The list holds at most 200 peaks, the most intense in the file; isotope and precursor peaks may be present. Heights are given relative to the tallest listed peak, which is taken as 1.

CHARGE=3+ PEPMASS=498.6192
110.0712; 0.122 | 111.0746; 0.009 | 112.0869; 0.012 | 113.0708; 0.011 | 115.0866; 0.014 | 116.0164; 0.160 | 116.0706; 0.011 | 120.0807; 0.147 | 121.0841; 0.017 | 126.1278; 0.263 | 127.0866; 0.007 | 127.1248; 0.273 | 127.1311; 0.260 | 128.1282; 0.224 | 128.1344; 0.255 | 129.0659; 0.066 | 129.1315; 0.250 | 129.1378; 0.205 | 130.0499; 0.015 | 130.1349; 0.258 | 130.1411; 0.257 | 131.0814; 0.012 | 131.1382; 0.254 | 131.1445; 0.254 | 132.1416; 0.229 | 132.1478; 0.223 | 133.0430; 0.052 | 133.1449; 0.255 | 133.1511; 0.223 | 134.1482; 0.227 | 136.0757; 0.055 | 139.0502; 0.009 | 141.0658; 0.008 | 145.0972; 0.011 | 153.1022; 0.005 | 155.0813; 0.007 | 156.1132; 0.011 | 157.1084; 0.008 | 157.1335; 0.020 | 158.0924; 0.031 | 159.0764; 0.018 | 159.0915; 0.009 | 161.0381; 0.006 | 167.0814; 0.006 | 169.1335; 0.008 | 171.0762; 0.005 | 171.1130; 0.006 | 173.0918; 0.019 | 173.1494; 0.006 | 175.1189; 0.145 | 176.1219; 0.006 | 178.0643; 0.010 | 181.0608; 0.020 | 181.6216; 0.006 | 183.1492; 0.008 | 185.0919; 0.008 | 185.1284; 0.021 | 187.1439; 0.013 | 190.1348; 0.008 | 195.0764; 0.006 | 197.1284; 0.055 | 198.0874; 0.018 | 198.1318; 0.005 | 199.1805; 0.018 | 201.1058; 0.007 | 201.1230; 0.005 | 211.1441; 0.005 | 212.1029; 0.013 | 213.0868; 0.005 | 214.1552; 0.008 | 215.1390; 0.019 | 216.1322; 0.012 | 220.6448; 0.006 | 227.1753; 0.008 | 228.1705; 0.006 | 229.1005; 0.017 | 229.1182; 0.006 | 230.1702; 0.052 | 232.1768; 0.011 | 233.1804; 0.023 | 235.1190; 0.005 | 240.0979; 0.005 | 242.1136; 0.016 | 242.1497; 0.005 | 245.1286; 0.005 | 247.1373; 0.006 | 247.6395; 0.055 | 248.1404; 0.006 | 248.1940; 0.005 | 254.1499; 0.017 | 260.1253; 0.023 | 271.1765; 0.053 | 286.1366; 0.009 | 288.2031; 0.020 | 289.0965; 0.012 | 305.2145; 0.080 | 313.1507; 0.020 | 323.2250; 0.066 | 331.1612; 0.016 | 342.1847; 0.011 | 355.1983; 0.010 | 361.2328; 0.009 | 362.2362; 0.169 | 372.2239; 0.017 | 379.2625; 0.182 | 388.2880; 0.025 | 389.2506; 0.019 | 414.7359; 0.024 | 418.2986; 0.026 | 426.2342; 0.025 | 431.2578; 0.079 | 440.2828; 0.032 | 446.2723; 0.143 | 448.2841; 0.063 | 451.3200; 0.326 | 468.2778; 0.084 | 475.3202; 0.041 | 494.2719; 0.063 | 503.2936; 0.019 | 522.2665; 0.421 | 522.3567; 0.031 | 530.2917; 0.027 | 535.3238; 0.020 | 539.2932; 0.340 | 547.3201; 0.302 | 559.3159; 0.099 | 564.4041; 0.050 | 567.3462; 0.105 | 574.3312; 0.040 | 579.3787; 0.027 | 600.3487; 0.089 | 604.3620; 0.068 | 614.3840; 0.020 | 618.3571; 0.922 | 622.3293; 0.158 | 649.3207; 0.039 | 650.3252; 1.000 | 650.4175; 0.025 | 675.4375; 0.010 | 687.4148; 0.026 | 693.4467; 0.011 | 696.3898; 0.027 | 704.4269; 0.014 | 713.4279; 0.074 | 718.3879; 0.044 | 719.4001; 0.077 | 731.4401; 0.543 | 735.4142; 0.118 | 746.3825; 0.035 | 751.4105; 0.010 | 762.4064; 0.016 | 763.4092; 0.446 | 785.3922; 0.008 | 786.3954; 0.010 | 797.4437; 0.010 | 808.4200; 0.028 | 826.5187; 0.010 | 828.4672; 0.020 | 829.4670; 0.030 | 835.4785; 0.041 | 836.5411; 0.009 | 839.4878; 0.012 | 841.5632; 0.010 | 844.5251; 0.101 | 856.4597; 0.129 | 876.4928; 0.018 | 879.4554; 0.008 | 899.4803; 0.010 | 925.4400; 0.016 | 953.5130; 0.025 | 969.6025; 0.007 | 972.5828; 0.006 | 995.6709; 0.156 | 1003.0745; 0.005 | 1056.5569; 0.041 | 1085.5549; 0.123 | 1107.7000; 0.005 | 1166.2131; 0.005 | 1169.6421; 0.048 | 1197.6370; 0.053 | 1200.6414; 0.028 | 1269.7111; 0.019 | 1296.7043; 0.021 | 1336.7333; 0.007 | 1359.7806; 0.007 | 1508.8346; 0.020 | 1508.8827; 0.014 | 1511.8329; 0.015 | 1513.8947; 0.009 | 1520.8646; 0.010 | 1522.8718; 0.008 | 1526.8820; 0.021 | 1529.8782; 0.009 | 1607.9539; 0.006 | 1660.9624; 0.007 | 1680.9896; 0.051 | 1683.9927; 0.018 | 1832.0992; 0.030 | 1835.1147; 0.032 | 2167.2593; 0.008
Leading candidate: (tmtpro)-GC(cam)QLIATGTLR [99%]
Modifications: a TMTpro tag on the N-terminus and carbamidomethylation on C2 | Precursor error: +0.1 ppm | Matched intensity: 68% | Cleavages seen: 10 of 10 | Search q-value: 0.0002 | Protein: Serine/threonine-protein kinase MRCK beta (Cdc42bpb, Q7TT49) | Protein positions: 1329-1339 | Taxon: Rattus norvegicus | Residues whose order the peaks leave open: none
Peak identities: 175.1189 -> y1; 288.2031 -> y2; 389.2506 -> y3; 446.2723 -> y4; 547.3201 -> y5; 618.3571 -> y6; 731.4401 -> y7; 844.5251 -> y8; 972.5828 -> y9; 362.2362 -> b1; 522.2665 -> b2; 650.3252 -> b3; 763.4092 -> b4; 876.4928 -> b5; 157.1084 -> y1-H2O; 158.0924 -> y1-NH3; 271.1765 -> y2-NH3; 372.2239 -> y3-NH3; 530.2917 -> y5-NH3; 600.3487 -> y6-H2O; 713.4279 -> y7-H2O; 826.5187 -> y8-H2O; 746.3825 -> b4-NH3; 494.2719 -> a2; 622.3293 -> a3; 735.4142 -> a4; 131.0814 -> internal TG-CO; 141.0658 -> internal TG-H2O; 145.0972 -> internal AT-CO; 155.0813 -> internal AT-H2O; 157.1335 -> internal IA-CO; 159.0764 -> internal TG; 173.0918 -> internal AT; 185.1284 -> internal IA; 187.1439 -> internal TL-CO; 197.1284 -> internal TL-H2O; 199.1805 -> internal LI-CO; 214.1552 -> internal QL-CO; 215.1390 -> internal TL; 227.1753 -> internal LI; 242.1136 -> internal TGT-H2O; 242.1497 -> internal QL; 260.1253 -> internal TGT; 289.0965 -> internal C(cam)Q; 331.1612 -> internal ATGT; 112.0869 -> R-NH3 immonium; 133.0430 -> C(cam) immonium; 305.2145 -> whole tag; 126.1278 -> tag reporter; 127.1248 -> tag reporter; 127.1311 -> tag reporter; 128.1282 -> tag reporter; 128.1344 -> tag reporter; 129.1315 -> tag reporter; 129.1378 -> tag reporter; 130.1349 -> tag reporter; 130.1411 -> tag reporter; 131.1382 -> tag reporter; 131.1445 -> tag reporter; 132.1416 -> tag reporter; 132.1478 -> tag reporter; 133.1449 -> tag reporter; 133.1511 -> tag reporter; 134.1482 -> tag reporter; 176.1219 -> y1+i; 198.1318 -> internal TL-H2O+i

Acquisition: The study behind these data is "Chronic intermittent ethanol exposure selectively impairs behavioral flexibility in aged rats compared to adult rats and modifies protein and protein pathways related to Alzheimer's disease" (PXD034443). organism=Rattus norvegicus. Experimental condition: material: hippocampus; time: young adult (8 weeks old at start); tmt mix: ethanol gavage and water gavage rats; fraction: 7. Digestion protease: trypsin. Measurements were performed with Q Exactive HF as the instrument.